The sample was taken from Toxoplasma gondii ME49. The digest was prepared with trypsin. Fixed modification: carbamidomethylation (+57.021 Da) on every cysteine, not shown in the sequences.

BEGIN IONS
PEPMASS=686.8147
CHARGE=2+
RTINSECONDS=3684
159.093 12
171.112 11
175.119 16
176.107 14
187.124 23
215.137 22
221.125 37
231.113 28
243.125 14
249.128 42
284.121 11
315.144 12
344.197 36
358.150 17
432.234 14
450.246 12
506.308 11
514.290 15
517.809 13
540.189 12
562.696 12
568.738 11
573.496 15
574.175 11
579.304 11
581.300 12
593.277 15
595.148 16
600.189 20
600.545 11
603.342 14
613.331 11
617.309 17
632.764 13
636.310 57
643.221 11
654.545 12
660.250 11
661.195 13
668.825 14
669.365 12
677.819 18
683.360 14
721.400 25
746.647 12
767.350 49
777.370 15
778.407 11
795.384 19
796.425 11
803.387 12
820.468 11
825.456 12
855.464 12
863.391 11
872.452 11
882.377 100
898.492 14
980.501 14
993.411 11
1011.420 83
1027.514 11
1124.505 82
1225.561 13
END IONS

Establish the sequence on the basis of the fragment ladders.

From precursor m/z 686.8147 and charge 2+, the neutral mass comes to 1371.615 Da.

y ions, from the C-terminus, starting at water plus a proton (19.018):
y1 175.119: +156.101 = R
y3 450.246: +275.127 = a gap (could be F + Q, or K + M(+15.99), in either order)
y ion 636.310: +186.064 = a gap (could be W, or A + D, or E + G, in either order)
y ion 767.350: +131.040 = M
y ion 882.377: +115.027 = D
y ion 1011.420: +129.043 = E
y ion 1124.505: +113.085 = L/I
y ion 1225.561: +101.056 = T
Final y -> MH+: 147.06 = F

Result: FTLEDM[gap 186.064][gap 275.127]R, incomplete where a mass is shown. Read L as L or I.

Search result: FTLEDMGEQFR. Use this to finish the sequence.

- GE: calculated 186.064, observed 186.064
- QF: calculated 275.127, observed 275.127
Its calculated mass is 1371.613 Da, and the precursor gives 1371.615.

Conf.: secure, 99%
Identified fragments: 175.119 [y1]; 450.246 [y3]; 636.310 [y5]; 767.350 [y6]; 882.377 [y7]; 1011.420 [y8]; 1124.505 [y9]; 1225.561 [y10]; 432.234 [y3-H2O]; 993.411 [y8-H2O]; 231.113 [b2-H2O]; 344.197 [b3-H2O]; 215.137 [int TL]